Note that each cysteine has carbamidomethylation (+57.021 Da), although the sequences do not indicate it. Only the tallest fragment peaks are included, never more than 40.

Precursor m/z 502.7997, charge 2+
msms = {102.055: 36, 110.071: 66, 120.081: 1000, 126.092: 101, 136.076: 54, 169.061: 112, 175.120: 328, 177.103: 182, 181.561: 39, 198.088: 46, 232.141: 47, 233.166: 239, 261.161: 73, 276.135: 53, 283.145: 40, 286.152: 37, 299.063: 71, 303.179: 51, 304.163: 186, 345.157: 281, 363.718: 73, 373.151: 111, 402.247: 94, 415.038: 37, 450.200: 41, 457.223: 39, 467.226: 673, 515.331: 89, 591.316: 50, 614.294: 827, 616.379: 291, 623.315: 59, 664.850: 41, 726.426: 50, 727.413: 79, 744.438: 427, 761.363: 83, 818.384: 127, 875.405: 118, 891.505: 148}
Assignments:
mz,ion
175.120,y(1)
303.179,y(2)
402.247,y(3)
515.331,y(4)
616.379,y(5)
744.438,y(6)
891.505,y(7)
261.161,b(2)
286.152,y(2)-NH3
726.426,y(6)-H2O
727.413,y(6)-NH3
363.718,y(6)-H2O++
233.166,a(2)
276.135,int FQ
120.081,Imm-F
Potential peptides:
1) IFQTLVQR (near certain, 99%)
Explained intensity: 47% | Residues whose order the peaks leave open: none
Apparently also in the isolation window: EGGFFYER/2 at m/z 502.73, with y(2) 304.163, y(3) 467.226, y(4) 614.294, y(5) 761.363, y(6) 818.384, y(7) 875.405

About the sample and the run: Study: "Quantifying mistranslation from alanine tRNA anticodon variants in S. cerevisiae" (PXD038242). organism=Saccharomyces cerevisiae. Sample conditions: material: cells; medium: medium lacking leucine and uracil. Protein digestion was performed with trypsin. The instrument in this experiment was Orbitrap Eclipse; ions were fragmented by HCD.